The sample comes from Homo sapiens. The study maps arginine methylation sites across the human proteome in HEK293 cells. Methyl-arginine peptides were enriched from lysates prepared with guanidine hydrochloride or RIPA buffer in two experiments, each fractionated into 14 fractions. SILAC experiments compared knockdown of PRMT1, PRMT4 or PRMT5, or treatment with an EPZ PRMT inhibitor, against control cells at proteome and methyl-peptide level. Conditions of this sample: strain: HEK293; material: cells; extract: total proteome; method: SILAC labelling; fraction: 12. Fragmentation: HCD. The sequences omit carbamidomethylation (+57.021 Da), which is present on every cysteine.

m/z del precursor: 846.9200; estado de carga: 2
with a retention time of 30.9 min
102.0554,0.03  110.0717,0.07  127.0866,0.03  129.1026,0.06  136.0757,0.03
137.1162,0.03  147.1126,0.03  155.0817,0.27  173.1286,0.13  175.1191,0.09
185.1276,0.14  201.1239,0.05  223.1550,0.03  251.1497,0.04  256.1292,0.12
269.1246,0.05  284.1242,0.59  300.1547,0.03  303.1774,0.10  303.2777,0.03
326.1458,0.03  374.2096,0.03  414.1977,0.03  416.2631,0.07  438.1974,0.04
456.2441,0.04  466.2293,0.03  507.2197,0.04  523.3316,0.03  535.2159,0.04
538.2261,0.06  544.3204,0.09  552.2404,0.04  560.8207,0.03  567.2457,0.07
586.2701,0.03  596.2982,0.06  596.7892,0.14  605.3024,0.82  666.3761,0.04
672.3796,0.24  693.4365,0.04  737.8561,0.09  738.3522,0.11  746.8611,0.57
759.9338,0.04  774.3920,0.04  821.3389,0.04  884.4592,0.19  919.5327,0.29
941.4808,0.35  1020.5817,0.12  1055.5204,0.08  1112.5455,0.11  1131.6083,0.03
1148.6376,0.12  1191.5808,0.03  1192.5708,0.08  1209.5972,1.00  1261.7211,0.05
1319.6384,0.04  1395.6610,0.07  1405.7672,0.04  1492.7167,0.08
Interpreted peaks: 102.06 = immonium E, 127.09 = PG-CO internal, 155.08 = PG internal, 173.13 = a2, 175.12 = y1, 201.12 = b2, 269.12 = PGN internal, 284.12 = PGE internal, 303.18 = y2, 326.15 = PGNG internal, 416.26 = y3, 438.20 = PGEPG internal, 466.23 = b5-H2O, 538.23 = PGNGPD internal, 544.32 = y4, 552.24 = PGEPGN internal, 596.30 = y11-H2O 2+, 596.79 = y11-NH3 2+, 605.30 = y11 2+, 672.38 = y5, 737.86 = y14-H2O 2+, 738.35 = y14-NH3 2+, 746.86 = y14 2+, 884.46 = y7, 941.48 = y8, 1055.52 = y9, 1112.55 = y10, 1191.58 = y11-H2O, 1192.57 = y11-NH3, 1209.60 = y11, 1395.66 = y13, 1492.72 = y14
ID: SLPGEPGNGPDQQLQR
Confidence: very strong, 99%
Modifications: none
Calculated monoisotopic mass: 1691.8227 Da
Protein match: Ataxin-7-like protein 3B (ATXN7L3B, Q96GX2)
Position in protein: 76-91
Precursor neutral mass: 1691.825 Da